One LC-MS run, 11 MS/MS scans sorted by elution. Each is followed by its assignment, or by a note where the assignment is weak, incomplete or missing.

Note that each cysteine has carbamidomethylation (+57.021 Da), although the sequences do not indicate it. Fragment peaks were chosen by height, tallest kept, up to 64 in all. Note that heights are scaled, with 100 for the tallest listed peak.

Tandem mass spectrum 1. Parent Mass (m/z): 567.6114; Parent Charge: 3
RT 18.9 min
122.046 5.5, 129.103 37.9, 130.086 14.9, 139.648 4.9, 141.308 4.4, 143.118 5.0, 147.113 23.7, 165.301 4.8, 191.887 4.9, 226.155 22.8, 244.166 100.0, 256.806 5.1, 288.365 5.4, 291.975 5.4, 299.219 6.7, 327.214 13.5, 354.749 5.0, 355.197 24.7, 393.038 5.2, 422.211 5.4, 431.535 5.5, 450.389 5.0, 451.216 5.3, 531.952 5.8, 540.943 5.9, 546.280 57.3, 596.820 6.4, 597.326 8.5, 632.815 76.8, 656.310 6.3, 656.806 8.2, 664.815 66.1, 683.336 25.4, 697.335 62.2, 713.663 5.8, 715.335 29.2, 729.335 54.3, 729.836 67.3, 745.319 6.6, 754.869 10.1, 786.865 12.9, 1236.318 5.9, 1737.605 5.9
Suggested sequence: VARPM[+15.9949]QTRPCDEPK
How sure: 0.90
Annotation:
  129.103 y1-H2O
  130.086 y1-NH3
  143.118 a2
  147.113 y1
  226.155 y2-H2O
  244.166 y2
  299.219 a3
  327.214 b3
  355.197 y3-H2O
  451.216 y7++
  546.280 p-CH4SO+++
  664.815 b11++
  729.335 b12++
  729.836 b12++ iso1
  745.319 y6

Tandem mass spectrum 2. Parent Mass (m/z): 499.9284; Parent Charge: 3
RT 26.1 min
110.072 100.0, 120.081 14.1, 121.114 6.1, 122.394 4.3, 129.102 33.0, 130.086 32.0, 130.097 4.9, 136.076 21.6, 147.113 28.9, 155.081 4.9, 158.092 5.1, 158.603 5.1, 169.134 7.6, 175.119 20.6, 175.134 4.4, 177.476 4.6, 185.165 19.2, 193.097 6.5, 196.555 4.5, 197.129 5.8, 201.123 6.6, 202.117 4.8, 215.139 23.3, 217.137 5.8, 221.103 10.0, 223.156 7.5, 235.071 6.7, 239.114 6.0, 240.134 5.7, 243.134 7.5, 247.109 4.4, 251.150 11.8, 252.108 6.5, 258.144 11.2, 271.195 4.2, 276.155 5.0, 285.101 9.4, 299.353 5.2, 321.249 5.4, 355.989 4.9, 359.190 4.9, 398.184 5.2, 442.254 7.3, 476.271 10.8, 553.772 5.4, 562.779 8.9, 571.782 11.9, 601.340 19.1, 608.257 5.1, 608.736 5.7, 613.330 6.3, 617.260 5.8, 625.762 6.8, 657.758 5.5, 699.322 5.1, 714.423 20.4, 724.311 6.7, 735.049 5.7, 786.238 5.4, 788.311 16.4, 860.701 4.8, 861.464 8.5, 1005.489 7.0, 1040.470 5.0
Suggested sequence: ELLHTQYHTVEK
How sure: 0.99
Annotation:
  110.072 immonium H
  129.102 y1-H2O
  130.086 y1-NH3
  136.076 immonium Y
  147.113 y1
  201.123 TV internal
  215.139 a2
  221.103 HT-H2O internal
  223.156 LH-CO internal
  239.114 HT internal
  243.134 b2
  251.150 LH internal
  258.144 y2-H2O
  276.155 y2
  476.271 y4
  553.772 b9-NH3++
  562.779 y9-H2O++
  571.782 y9++
  613.330 y5

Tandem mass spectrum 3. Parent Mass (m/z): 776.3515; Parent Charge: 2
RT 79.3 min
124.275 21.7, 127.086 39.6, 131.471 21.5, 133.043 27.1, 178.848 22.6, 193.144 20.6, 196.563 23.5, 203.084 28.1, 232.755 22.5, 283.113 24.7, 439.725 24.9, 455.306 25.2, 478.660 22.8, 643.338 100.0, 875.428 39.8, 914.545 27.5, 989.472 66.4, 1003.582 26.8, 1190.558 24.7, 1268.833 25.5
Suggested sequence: AMCSLNTMPEELR
How sure: 0.90
Annotation:
  133.043 immonium C(cam)
  203.084 b2
  643.338 y5
  875.428 y7
  989.472 y8

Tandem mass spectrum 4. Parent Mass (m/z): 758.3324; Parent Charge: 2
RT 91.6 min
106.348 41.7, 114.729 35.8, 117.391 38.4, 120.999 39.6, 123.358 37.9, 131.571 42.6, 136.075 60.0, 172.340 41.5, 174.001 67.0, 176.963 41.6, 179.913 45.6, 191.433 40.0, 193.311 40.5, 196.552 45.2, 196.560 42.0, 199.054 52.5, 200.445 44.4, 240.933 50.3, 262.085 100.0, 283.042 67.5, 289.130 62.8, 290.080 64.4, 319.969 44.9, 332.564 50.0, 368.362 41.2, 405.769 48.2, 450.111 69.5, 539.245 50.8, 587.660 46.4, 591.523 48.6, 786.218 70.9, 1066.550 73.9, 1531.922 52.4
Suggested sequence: CECPIGFIYNDK
How sure: 0.90
Annotation:
  136.075 immonium Y
  262.085 a2
  290.080 b2
  450.111 b3
  539.245 y4
  1066.550 y9

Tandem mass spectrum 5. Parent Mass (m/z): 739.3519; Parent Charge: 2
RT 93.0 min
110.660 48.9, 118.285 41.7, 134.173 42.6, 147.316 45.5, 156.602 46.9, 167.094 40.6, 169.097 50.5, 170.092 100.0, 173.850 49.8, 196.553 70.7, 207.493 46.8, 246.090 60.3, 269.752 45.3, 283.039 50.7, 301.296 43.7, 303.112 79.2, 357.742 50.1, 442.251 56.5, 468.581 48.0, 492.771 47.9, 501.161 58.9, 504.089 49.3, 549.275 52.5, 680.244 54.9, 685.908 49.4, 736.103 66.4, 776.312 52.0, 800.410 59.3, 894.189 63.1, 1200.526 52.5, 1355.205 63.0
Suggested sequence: NMGFDIEADAPAVK
How sure: 0.60
Other candidates: another sequence or form - 0.40
Annotation:
  246.090 b2
  303.112 b3
  800.410 y8

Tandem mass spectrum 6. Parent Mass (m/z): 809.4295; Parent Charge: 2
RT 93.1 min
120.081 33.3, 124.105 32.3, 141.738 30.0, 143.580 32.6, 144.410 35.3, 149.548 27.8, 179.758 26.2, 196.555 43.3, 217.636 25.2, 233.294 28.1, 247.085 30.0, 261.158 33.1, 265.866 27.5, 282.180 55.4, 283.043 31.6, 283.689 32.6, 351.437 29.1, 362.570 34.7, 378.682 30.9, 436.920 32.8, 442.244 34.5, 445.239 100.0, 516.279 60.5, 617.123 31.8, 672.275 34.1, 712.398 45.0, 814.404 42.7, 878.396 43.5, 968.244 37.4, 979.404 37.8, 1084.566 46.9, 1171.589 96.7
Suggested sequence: LSVFSAVDSPVAPSNK
How sure: 0.90
Annotation:
  120.081 immonium F
  261.158 y2
  282.180 b3-H2O
  445.239 y4
  516.279 y5
  712.398 y7
  1084.566 y11
  1171.589 y12

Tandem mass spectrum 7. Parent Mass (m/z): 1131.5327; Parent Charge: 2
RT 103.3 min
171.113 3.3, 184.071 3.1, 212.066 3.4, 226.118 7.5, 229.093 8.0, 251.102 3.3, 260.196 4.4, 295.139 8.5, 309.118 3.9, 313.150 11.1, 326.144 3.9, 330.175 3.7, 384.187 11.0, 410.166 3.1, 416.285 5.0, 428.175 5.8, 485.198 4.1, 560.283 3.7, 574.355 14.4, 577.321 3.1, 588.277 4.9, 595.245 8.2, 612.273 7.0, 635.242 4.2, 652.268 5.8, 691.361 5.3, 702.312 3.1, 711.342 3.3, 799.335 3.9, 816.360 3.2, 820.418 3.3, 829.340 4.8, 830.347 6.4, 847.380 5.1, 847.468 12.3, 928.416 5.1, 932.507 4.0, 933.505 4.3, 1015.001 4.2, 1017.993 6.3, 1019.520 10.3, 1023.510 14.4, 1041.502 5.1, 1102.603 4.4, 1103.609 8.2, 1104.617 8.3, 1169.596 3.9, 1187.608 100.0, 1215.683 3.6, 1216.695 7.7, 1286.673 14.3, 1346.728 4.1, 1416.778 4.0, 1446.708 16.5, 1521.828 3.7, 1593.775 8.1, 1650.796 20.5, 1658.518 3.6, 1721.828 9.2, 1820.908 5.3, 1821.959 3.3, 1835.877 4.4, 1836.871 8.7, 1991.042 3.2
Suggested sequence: NNPTNAGFCVPAGDCLGTGVLK
How sure: 0.99
Annotation:
  171.113 LG internal
  212.066 b2-NH3
  226.118 PAG internal
  229.093 b2
  260.196 y2
  309.118 b3-NH3
  326.144 b3
  384.187 PTNA internal
  410.166 b4-NH3
  416.285 y4
  574.355 y6
  588.277 PTNAGF internal
  595.245 b6-NH3
  612.273 b6
  652.268 b7-NH3
  799.335 b8-NH3
  816.360 b8
  847.468 y8
  1019.520 y10
  1169.596 y12-H2O
  1187.608 y12
  1286.673 y13
  1446.708 y14
  1593.775 y15
  1650.796 y16
  1721.828 y17
  1835.877 y18
  1836.871 y18 iso1
Another precursor seems to contribute: NTPQSDNSAELGLLQNSLTEK, charge 2, m/z 1130.06; its peaks: b3 313.150, y5 577.321, y6 691.361, y8 932.507, y10 1102.603

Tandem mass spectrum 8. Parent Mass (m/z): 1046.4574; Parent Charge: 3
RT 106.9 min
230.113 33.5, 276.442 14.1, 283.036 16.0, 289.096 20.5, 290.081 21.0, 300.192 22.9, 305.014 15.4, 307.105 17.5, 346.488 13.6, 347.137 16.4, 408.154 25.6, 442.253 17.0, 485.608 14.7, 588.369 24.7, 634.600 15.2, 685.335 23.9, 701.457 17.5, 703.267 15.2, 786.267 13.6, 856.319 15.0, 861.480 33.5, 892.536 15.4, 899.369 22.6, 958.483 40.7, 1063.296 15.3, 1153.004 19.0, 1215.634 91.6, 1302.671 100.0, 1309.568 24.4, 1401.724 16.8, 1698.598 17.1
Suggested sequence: IPDCFEHPGATEYNFHSTSLPSEITQC
How sure: 0.60
Other candidates: another sequence or form - 0.40
Annotation:
  289.096 y2-H2O
  290.081 y2-NH3
  307.105 y2
  408.154 y3
  899.369 b7
Another precursor seems to contribute: SVLASKEENPANEGFCVSPQECLGTGLLK, charge 3, m/z 1045.51; its peaks: b3 300.192, y6 588.369, y7 701.457, b9 958.483, y11 1215.634, y12 1302.671

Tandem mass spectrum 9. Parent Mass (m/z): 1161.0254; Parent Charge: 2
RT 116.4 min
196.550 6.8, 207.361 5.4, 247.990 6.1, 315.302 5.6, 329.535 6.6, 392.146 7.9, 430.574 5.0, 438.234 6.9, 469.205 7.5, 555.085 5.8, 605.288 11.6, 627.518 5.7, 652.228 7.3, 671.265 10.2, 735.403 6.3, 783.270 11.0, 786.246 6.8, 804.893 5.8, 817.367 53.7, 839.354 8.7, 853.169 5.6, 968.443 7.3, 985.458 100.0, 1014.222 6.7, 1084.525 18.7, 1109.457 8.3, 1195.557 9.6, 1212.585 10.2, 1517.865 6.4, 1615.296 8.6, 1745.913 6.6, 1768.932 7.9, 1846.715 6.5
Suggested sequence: MMDEFEVNIQVPAPDQQSDK
How sure: 0.90
Annotation:
  392.146 DEF internal
  469.205 PDQQ internal
  605.288 y5
  671.265 PDQQSD internal
  783.270 b6
  817.367 y7
  985.458 y9
  1084.525 y10
  1109.457 b9
  1195.557 y11-NH3
  1212.585 y11

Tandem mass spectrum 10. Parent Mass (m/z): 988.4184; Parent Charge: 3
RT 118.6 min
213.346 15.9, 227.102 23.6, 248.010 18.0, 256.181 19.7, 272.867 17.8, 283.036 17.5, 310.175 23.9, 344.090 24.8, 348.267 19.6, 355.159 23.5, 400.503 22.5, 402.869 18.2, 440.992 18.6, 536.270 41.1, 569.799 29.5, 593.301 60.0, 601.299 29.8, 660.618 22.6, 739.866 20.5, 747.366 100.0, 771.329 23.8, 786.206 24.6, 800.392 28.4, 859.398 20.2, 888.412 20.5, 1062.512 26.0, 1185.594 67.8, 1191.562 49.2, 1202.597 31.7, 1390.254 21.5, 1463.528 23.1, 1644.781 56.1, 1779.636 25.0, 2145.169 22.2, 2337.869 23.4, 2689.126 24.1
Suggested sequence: KPEDWDEDM[+15.9949]DGEWEPPMIPNPEYK
How sure: 0.90
Annotation:
  227.102 b4-NH3++
  310.175 y2
  536.270 y4
  593.301 y10++
  747.366 y6
  771.329 b6
  1185.594 y10
  1463.528 b12

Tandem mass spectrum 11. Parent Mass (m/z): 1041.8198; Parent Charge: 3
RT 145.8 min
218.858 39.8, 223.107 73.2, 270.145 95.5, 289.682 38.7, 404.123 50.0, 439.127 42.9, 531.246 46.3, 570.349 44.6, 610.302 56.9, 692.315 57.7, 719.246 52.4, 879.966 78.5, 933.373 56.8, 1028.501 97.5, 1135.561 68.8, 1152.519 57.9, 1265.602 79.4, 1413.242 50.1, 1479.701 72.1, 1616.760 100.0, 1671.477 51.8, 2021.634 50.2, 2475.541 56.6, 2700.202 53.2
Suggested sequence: VTSYCDQTLPGWVHDVLGNNWACFVGK
How sure: 0.90
Annotation:
  270.145 b3-H2O
  404.123 CDQ internal
  439.127 YCD internal
  610.302 y5
  692.315 PGWVHD internal
  1028.501 y18++
  1135.561 y20++
  1152.519 y10
  1265.602 y11
  1479.701 y13
  1616.760 y14

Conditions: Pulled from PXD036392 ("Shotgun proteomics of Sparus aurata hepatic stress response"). Origin (species): Sparus aurata. Experimental condition: material: liver; trial: net handling; time: 45 days. Proteolysis was carried out with trypsin. Which instrument? Q Exactive.